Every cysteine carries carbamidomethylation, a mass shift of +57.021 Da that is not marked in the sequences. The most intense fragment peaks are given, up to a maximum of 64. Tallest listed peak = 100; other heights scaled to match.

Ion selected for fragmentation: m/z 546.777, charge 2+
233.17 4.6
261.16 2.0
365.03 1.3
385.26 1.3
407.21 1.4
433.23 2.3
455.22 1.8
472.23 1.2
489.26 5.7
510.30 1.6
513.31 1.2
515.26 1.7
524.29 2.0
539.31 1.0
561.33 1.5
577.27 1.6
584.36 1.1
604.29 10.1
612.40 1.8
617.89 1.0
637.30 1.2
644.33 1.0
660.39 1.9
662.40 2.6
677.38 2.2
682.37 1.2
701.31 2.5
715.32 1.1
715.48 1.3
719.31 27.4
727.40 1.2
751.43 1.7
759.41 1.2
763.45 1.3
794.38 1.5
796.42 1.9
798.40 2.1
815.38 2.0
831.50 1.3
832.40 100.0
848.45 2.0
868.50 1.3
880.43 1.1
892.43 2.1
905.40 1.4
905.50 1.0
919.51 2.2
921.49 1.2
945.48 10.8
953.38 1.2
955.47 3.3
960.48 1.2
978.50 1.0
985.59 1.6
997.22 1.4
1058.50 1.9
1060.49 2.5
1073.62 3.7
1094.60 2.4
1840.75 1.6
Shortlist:
  FILDDWQR - very strong
Modifications: none; Elemental formula: C51H73N13O14; Calculated mass: 1091.5400 Da; Backbone bonds with an ion: 4 of 7; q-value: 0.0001; Neutral mass: 1091.539 Da; Order taken from the database: W6-R8
Ions assigned: y3 +WQR at 489.26, y5 +DD at 719.31, y6 +L at 832.40, y7 +I at 945.48, b2 +FI at 261.16, y3-17 at 472.23, a2 at 233.17

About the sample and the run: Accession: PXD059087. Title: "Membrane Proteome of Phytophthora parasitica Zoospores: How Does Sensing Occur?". The sample analysed here came from Phytophthora nicotianae. Experimental condition: material: zoospore flagella membrane fraction; time: zoospore stage; medium: V8 liquid medium, then 2% water agar for 7 days, zoospores released in water; extract: membrane-enriched (Mem-PER), SDS-PAGE gel band in-gel tryptic digest. The digestion used trypsin. Acquired on timsTOF Pro.